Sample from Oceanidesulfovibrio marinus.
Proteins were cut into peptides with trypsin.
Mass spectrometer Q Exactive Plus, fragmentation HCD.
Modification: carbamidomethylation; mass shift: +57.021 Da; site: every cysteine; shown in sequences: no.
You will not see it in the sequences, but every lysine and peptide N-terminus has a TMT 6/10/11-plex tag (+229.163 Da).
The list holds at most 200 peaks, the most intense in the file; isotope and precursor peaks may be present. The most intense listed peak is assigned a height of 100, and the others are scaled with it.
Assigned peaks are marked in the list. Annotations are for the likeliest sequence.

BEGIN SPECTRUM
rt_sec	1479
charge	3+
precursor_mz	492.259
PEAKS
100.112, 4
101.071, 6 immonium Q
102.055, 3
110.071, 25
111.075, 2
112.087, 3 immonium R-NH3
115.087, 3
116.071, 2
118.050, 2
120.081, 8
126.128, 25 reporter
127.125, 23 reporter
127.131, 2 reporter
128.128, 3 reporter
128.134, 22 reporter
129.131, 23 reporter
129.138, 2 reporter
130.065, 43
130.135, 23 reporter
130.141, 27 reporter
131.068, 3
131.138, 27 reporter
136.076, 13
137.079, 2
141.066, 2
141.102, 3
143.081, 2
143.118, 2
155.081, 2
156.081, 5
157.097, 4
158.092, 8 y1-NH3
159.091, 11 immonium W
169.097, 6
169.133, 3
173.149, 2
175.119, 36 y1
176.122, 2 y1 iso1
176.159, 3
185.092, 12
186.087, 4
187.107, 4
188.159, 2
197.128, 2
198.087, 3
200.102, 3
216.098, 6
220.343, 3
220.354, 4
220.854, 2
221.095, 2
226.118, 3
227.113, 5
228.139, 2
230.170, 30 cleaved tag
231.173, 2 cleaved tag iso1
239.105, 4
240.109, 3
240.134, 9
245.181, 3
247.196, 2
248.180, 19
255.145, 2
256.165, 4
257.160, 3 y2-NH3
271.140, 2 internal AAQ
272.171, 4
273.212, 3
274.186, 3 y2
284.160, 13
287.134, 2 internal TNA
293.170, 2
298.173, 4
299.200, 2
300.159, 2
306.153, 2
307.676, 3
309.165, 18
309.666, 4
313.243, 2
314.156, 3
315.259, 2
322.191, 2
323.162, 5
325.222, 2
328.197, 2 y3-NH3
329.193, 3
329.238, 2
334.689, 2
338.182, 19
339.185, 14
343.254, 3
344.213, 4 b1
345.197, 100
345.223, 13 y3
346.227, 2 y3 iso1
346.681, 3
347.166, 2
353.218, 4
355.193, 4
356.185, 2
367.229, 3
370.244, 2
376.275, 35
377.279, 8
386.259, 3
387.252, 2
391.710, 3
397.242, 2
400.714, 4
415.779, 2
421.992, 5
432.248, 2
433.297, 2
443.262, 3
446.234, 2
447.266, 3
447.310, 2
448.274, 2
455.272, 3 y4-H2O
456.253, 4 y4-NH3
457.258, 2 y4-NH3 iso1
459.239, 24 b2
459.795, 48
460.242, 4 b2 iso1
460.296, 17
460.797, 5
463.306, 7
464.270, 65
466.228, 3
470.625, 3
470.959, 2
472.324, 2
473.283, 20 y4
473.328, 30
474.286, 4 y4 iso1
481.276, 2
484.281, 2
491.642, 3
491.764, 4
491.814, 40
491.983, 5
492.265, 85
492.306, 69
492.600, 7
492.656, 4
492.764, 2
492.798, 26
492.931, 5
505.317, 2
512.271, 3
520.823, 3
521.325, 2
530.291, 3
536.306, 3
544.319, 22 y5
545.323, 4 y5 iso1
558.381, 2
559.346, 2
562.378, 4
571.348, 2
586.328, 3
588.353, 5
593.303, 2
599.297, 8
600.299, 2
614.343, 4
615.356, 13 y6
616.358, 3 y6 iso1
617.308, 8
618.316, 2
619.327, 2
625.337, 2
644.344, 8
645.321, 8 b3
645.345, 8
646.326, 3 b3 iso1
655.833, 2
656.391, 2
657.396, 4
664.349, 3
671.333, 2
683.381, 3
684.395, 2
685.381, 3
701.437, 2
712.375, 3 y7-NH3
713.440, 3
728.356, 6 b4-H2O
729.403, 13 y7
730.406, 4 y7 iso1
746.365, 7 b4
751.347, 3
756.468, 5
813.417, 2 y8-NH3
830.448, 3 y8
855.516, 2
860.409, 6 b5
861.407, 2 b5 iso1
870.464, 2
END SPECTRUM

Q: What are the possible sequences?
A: NDWTNAAQAVR - 99%